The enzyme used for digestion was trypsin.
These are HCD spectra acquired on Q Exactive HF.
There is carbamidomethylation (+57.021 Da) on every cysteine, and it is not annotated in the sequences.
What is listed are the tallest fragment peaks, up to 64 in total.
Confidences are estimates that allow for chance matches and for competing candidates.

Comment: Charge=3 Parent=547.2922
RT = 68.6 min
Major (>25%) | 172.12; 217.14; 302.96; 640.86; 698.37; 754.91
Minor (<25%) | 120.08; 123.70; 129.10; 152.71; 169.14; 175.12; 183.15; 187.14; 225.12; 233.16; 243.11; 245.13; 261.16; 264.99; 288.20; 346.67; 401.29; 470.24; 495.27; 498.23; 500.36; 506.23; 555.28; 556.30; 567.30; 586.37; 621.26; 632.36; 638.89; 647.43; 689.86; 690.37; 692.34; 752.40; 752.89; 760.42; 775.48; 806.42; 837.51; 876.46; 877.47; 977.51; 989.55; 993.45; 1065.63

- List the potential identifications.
  MLDFRSDQFVIIR
Probability correct: 0.99

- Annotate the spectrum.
  698.37 y11²⁺ | 640.86 y10²⁺ | 217.14 a2 | 754.91 y12²⁺ | 120.08 imm F | 175.12 y1 | 401.29 y3 | 500.36 y4 | 775.48 y6 | 245.13 b2 | 647.43 y5 | 993.45 b8 | 690.37 y11-NH3²⁺+i | 288.20 y2 | 689.86 y11-NH3²⁺ | 506.23 int. DFRS

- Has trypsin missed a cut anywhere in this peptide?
  The number of missed sites is 1: after R5.

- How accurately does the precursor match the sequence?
  Calculation gives m/z 547.2923, hence an error of -0.3 ppm.